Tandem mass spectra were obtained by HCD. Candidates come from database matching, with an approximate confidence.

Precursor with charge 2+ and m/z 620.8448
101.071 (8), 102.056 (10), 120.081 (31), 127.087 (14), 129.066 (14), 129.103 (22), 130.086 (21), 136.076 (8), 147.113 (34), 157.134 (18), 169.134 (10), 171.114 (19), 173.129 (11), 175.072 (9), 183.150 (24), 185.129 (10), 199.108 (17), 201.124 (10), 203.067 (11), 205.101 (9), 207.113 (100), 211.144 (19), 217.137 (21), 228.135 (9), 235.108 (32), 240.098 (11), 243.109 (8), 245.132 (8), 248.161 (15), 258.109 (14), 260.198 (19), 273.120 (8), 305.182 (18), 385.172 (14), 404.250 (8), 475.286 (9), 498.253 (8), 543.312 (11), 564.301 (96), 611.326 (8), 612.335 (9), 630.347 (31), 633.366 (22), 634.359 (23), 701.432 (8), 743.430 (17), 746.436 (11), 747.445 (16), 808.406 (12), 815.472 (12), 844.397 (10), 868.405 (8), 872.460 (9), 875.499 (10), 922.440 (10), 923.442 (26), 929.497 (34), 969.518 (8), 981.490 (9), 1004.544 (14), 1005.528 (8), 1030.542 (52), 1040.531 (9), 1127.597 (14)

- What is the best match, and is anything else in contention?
    LPTGQ(deam)ISGPEIK - secure, 99%

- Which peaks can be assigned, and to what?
  147.113 (y1+) | 260.198 (y2+) | 543.312 (y5+) | 630.347 (y6+) | 743.430 (y7+) | 929.497 (y9+) | 1030.542 (y10+) | 1127.597 (y11+) | 564.301 (y11++) | 211.144 (b2+) | 498.253 (b5+) | 981.490 (b10+) | 129.103 (y1-H2O+) | 130.086 (y1-NH3+) | 183.150 (a2+) | 612.335 (parent-NH3++) | 385.172 (PTGQ(deam) internal) | 102.056 (immonium E)

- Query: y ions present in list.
  y1, y2, y5, y6, y7, y9, y10 and y11.